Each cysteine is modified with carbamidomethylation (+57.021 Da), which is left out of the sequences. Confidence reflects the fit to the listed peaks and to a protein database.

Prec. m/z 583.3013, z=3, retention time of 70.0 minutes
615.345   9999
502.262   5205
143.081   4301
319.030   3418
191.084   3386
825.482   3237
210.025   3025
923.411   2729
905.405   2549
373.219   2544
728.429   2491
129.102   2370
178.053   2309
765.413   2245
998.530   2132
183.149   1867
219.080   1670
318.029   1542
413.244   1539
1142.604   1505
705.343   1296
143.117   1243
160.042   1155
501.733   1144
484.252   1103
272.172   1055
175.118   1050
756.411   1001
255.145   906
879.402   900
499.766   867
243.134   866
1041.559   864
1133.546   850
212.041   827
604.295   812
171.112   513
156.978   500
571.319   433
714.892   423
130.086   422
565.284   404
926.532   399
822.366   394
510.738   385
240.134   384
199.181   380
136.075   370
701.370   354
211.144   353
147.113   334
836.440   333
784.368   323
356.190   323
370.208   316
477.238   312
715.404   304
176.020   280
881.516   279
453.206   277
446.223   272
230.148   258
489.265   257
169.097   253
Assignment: SMTGTKTDTPILETPR
Reliability: very high
Lower-ranked matches: none found
Monoisotopic mass: 1746.8822 Da; Matched intensity: 62%; Bonds covered: 12 of 15; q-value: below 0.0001; Protein match: Metal-pseudopaline receptor CntO (fiuA, Q9I648); Location: 139-154; Taxon: Pseudomonas aeruginosa; Precursor neutral mass: 1746.882 Da; Stretches of unproven order: S1-M2, G4-K6
Peak annotations:
ion	m/z
y_1	175.118
PI-CO internal	183.149
a_2	191.084
PI internal	211.144
b_2	219.080
TK internal	230.148
LE internal	243.134
y_2-NH3	255.145
y_2	272.172
y_3-NH3	356.190
y_3	373.219
y_7++	413.244
TKTD internal	446.223
b_9-H2O++	453.206
y_4-H2O	484.252
b_10-H2O++	501.733
y_4	502.262
b_10++	510.738
y_5	615.345
y_13++	714.892
y_6	728.429
y_14-H2O++	756.411
y_14++	765.413
b_8	822.366
y_7	825.482
b_9-H2O	905.405
b_9	923.411
y_8	926.532
y_9	1041.559
b_11	1133.546
y_10	1142.604

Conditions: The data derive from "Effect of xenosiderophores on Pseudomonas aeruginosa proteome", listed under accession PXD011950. The material is from Pseudomonas aeruginosa PAO1. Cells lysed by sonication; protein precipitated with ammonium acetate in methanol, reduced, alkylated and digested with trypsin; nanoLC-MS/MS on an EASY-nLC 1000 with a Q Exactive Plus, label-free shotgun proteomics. Conditions of this sample: strain: PAO1; material: cell lysate; medium: iron-starvation medium. Protein digestion was performed with trypsin.